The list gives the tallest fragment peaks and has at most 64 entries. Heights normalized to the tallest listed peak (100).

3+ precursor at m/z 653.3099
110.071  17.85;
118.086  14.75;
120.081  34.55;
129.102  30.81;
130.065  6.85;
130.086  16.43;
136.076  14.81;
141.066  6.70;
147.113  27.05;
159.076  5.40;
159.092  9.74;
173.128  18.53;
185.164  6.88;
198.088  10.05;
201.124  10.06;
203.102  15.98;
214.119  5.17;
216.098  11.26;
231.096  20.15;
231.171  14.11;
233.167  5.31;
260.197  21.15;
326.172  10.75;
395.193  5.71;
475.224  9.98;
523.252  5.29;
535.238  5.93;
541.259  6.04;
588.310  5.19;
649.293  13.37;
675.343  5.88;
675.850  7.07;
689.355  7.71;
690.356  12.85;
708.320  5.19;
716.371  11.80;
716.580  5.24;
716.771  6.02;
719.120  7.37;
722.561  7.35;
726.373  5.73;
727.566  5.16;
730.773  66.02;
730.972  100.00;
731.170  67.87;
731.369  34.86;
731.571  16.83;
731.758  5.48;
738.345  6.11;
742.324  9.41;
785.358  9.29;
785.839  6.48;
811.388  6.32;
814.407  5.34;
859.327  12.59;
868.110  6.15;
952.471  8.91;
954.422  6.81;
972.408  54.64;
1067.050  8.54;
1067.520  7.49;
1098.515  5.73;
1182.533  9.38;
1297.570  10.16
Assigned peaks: 118.086 y1 | 231.171 y2 | 231.096 b2 | 859.327 b8 | 972.408 b9 | 535.238 b10(2+) | 1182.533 b11 | 1297.570 b12 | 649.293 b12(2+) | 785.358 b15(2+) | 675.343 y13-H2O(2+) | 675.850 y13-NH3(2+) | 203.102 a2 | 198.088 internal-GAS-H2O | 216.098 internal-GAS | 326.172 internal-PLD | 541.259 internal-PLDSQ | 110.071 immonium H
Proposed sequence: TEDSSAHMLPLDSQGASLV, 99%
Modified residues: none; Molecular formula: C81H132N22O32S; Theoretical neutral mass: 1956.9099 Da; Error: -1.0 ppm; Bond coverage: 9 of 18; Organism: Mus musculus; Order taken from the database: T1-E2, D3-M8, S13-G15, A16-S17

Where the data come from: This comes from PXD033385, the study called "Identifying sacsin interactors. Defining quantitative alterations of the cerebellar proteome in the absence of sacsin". The study covers Homo sapiens and Mus musculus. Sample conditions: strain: C57BL/6; material: cerebellum; genotype: wild type; extract: whole tissue lysate (8 M urea); method: Orbitrap Exploris 480. Proteins were digested with trypsin. Precursor fragmentation: HCD.